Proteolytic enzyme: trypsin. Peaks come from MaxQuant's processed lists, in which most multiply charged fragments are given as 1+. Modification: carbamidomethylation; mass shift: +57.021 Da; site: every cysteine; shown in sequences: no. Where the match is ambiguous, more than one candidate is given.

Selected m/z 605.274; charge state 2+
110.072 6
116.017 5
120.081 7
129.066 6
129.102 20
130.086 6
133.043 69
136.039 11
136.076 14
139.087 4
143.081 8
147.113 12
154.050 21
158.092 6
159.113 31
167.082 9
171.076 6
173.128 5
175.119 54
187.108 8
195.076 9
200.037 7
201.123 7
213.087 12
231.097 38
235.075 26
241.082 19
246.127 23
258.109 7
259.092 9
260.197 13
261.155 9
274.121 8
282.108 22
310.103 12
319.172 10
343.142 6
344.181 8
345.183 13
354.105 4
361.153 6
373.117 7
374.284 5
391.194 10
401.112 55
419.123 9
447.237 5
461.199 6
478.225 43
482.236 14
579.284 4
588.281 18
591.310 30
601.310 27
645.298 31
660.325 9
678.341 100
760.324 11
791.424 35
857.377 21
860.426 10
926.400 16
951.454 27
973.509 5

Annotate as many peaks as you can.
175.12 y1 +R, 391.19 y3 +TD, 478.23 y4 +S, 591.31 y5 +L, 678.34 y6 +S, 791.42 y7 +L, 951.45 y8 +C, 259.09 b2 +EE, 419.12 b3 +C, 158.09 y1-NH3, 461.20 y4-NH3, 660.33 y6-H2O, 241.08 b2-H2O, 401.11 b3-H2O, 231.10 a2, 173.13 internal LS-CO, 201.12 internal LS, 246.13 internal CL-CO, 274.12 internal CL, 343.14 internal CLS-H2O, 361.15 internal CLS, 133.04 Imm-C(cam)

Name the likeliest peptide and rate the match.
EECLSLSTDR (prob. 99%)

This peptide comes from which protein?
Synapse-associated protein of 47 kDa isoform X1 (LOC118277781, A0A9R0ES29, Spodoptera frugiperda), residues 247 to 256; the same sequence is also encoded elsewhere (other genes: 2).

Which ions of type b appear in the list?
b2 and b3.